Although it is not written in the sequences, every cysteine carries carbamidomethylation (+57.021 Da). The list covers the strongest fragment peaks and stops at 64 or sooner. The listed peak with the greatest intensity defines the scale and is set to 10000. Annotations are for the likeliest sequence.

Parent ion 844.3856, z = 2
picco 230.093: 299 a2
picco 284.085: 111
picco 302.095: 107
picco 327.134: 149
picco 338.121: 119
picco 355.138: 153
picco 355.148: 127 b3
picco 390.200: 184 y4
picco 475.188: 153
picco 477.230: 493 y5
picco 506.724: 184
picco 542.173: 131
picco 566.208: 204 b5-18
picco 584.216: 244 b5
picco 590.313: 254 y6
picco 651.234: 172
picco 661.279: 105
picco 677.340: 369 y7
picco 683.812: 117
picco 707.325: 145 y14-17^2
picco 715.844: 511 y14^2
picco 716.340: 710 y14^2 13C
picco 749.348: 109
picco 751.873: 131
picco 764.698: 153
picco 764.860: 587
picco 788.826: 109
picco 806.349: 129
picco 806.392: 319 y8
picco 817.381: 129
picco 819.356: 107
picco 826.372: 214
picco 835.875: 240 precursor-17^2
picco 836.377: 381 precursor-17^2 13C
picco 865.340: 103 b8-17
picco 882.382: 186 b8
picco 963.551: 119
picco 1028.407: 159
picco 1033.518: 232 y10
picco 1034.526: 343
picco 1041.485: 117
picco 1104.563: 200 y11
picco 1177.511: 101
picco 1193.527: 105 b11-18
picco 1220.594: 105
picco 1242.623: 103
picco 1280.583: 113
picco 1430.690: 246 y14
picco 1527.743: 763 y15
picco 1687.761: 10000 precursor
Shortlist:
- CPPNDANIESLSGGEK, 99%
Formula: C68H110N20O28S; Calculated mass: 1686.7519 Da; From protein: Energy-dependent translational throttle protein EttA (ettA, A0A0H3CA59); Observed mass: 1686.757 Da

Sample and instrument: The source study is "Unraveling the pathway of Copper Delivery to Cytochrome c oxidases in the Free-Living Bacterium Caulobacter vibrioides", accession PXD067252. In terms of species, the sample is from Caulobacter vibrioides NA1000. Conditions of this sample: strain: NA1000; material: whole cells. The protease used was trypsin. Measurements were performed with timsTOF Pro as the instrument.